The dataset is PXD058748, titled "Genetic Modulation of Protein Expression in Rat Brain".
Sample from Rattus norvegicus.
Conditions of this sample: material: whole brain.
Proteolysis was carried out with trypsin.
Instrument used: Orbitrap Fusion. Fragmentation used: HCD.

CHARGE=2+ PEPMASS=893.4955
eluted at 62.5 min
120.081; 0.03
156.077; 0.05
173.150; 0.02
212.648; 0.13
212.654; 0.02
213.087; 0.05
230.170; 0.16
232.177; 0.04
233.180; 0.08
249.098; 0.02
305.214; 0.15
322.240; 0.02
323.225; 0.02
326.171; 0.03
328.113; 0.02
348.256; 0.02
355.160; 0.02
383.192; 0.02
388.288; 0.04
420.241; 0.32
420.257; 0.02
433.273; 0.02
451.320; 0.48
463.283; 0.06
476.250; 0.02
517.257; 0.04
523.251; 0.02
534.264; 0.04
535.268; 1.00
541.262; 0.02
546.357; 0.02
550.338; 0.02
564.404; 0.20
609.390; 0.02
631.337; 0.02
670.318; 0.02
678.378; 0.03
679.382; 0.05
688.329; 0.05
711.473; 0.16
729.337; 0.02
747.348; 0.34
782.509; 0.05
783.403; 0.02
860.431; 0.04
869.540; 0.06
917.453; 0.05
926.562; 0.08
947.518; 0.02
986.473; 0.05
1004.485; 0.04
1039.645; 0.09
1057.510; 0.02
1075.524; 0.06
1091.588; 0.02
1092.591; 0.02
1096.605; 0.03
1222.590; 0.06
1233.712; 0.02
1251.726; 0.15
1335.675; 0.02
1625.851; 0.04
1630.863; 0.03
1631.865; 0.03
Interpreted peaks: 451.320 = y1, 564.404 = y2, 711.473 = y3, 782.509 = y4, 869.540 = y5, 926.562 = y6, 1039.645 = y7, 1251.726 = y9, 420.241 = b1, 535.268 = b2, 747.348 = b4, 860.431 = b5, 917.453 = b6, 1004.485 = b7, 1075.524 = b8, 1222.590 = b9, 1335.675 = b10, 1233.712 = y9-18, 517.257 = b2-18, 729.337 = b4-18, 986.473 = b7-18, 1057.510 = b8-18, 213.087 = internal-DP, 326.171 = internal-PDL, 328.113 = internal-DPD, 383.192 = internal-PDLG, 541.262 = internal-PDLGSA, 120.081 = Imm-F, 305.214 = cleaved tag
Candidates, best first:
#1 [TMTpro]-DDPDLGSAFLK[TMTpro] | 99%
Modified residues: a TMTpro tag on the N-terminus and a TMTpro tag on K11
Calculated mass: 1784.9806 Da
Intensity explained: 74%
Backbone bonds with an ion: 9 of 10
Source protein: ArfGAP with SH3 domain, ankyrin repeat and PH domain 2 (Asap2, A0A8I6GLF1)
Location: 90-100
Species: Rattus norvegicus